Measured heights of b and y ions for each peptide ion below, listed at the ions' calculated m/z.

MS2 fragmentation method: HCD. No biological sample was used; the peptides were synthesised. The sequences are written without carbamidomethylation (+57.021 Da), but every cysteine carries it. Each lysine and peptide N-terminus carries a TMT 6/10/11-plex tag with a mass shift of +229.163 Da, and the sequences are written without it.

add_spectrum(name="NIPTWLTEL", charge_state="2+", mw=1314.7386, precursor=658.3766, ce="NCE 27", peak_list=[(132.102, 5, "y1"), (261.145, 14, "y2"), (362.192, 30, "y3"), (457.297, 47, "b2"), (475.276, 7, "y4"), (655.398, 69, "b4"), (841.477, 100, "b5"), (954.561, 69, "b6"), (1055.609, 35, "b7"), (1184.651, 7, "b8")])

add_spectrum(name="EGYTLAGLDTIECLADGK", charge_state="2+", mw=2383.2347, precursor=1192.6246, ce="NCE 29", peak_list=[(359.213, 12, "b1"), (376.276, 12, "y1"), (433.297, 100, "y2"), (548.324, 12, "y3"), (579.298, 12, "b3"), (619.361, 12, "y4"), (680.345, 19, "b4"), (732.445, 6, "y5"), (793.429, 25, "b5"), (864.466, 31, "b6"), (892.476, 12, "y6"), (921.488, 12, "b7"), (1021.519, 12, "y7"), (1034.572, 12, "b8"), (1149.599, 31, "b9"), (1235.650, 25, "y9"), (1250.647, 6, "b10"), (1350.677, 19, "y10"), (1363.731, 6, "b11"), (1492.773, 6, "b12"), (1520.783, 25, "y12"), (1591.820, 12, "y13"), (1704.904, 6, "y14"), (1805.952, 6, "y15"), (1951.952, 19, "b16")])

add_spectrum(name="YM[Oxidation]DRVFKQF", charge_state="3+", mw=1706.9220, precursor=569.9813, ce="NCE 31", peak_list=[(166.086, 9, "y1"), (294.145, 3, "y2"), (393.234, 12, "b1"), (406.202, 12, "b4(2+)"), (527.324, 100, "y6(2+)"), (540.269, 6, "b2"), (584.837, 15, "y7(2+)"), (651.403, 30, "y3"), (655.296, 27, "b3"), (658.355, 6, "y8(2+)"), (707.899, 39, "b7(2+)"), (798.471, 42, "y4"), (897.540, 21, "y5")])

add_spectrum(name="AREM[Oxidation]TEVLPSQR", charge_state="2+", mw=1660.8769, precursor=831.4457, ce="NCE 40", peak_list=[(175.119, 100, "y1"), (301.207, 11, "b1"), (303.178, 10, "y2"), (390.210, 3, "y3"), (457.308, 16, "b2"), (482.242, 10, "b6(2+)"), (487.262, 32, "y4"), (531.776, 4, "b7(2+)"), (586.351, 6, "b3"), (588.318, 2, "b8(2+)"), (600.346, 10, "y5"), (680.361, 1, "b10(2+)"), (699.415, 25, "y6"), (828.457, 51, "y7"), (929.505, 16, "y8"), (963.477, 4, "b6"), (1062.545, 3, "b7"), (1175.629, 2, "b8")])

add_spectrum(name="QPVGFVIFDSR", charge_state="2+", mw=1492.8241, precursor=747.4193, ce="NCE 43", peak_list=[(175.119, 15, "y1"), (262.151, 100, "y2"), (358.229, 41, "b1"), (377.178, 3, "y3"), (455.282, 3, "b2"), (524.246, 2, "y4"), (554.350, 3, "b3"), (611.371, 6, "b4"), (637.330, 2, "y5"), (736.399, 1, "y6"), (758.440, 8, "b5"), (857.508, 4, "b6"), (940.489, 3, "y8"), (1039.557, 1, "y9"), (1136.610, 7, "y10")])

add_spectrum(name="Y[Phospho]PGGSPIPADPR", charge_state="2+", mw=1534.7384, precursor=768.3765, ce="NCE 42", peak_list=[(175.119, 23, "y1"), (272.172, 100, "y2"), (473.200, 18, "b1"), (627.274, 1, "b3"), (684.296, 2, "b4"), (771.328, 2, "b5"), (981.464, 2, "b7"), (1264.581, 1, "b10")])

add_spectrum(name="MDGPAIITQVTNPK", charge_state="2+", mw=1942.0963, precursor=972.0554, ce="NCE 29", peak_list=[(473.328, 100, "y2"), (476.238, 83, "b2"), (587.371, 17, "y3"), (688.419, 17, "y4"), (814.433, 33, "b6"), (927.517, 33, "b7"), (1016.594, 33, "y7"), (1129.678, 17, "y8"), (1467.873, 33, "y12"), (1470.782, 17, "b12")])

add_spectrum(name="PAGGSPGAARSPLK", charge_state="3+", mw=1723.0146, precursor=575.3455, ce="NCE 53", peak_list=[(293.710, 4, "y3(2+)"), (327.223, 4, "b1"), (376.276, 100, "y1"), (398.260, 31, "b2"), (455.282, 25, "b3"), (489.360, 32, "y2"), (512.303, 50, "b4"), (563.351, 3, "y9(2+)"), (586.413, 42, "y3"), (599.335, 65, "b5"), (673.445, 20, "y4"), (753.409, 32, "b7"), (824.446, 10, "b8"), (895.484, 4, "b9"), (1125.694, 2, "y9")])